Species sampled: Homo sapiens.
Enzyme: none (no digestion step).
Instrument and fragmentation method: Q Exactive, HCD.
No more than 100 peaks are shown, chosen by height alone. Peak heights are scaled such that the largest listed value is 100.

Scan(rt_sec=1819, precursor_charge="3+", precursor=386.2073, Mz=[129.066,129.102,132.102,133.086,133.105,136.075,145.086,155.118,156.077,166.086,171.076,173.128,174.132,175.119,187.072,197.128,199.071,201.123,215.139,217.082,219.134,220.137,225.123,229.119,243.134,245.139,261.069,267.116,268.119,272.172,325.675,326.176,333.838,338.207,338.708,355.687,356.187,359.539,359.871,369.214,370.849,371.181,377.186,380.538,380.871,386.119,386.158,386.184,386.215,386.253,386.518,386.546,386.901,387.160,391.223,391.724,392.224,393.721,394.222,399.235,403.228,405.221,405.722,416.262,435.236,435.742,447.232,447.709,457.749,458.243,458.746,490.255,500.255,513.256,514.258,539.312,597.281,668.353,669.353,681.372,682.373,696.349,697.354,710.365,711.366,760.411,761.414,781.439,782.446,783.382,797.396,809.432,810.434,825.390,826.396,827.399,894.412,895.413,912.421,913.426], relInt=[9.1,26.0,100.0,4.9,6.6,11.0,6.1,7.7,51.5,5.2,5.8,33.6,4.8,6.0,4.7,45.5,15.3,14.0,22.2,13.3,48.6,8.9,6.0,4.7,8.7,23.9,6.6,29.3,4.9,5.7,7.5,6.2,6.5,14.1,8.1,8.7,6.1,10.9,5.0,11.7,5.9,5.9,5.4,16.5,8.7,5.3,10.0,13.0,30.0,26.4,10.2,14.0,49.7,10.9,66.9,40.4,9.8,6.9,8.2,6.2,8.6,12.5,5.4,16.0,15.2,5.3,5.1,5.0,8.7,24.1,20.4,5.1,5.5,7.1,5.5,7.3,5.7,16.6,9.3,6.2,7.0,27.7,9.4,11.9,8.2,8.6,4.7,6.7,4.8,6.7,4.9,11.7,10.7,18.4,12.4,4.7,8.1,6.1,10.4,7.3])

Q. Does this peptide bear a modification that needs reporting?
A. Modifications to report: none.

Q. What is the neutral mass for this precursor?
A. In daltons, 1155.600, from (m/z − 1.00728) × 3.

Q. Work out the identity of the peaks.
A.
y1	132.102
y1 isotope	133.105
y2-H2O	201.123
a2	215.139
y2	219.134
y2 isotope	220.137
b2-H2O	225.123
b2	243.134
precursor-NH3+++	380.538
precursor-NH3+++ isotope	380.871
b5	597.281
a6	682.373
b6	710.365
b6 isotope	711.366
a7	781.439
a7 isotope	782.446
b7	809.432
b7 isotope	810.434

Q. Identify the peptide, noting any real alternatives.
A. LEQPELVESL
Assignment confidence: secure, 99%

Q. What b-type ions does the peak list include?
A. b2, b5, b6 and b7.

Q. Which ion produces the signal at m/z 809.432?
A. The peak at m/z 809.432 comes from b7, that is, the first 7 residues (LEQPELV), charge 1+.

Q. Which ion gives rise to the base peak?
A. The peak at m/z 132.102 belongs to y1, i.e. the last residue (L), charge 1+.

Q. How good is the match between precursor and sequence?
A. The calculated m/z comes out at 386.2080, for an error of -1.9 ppm.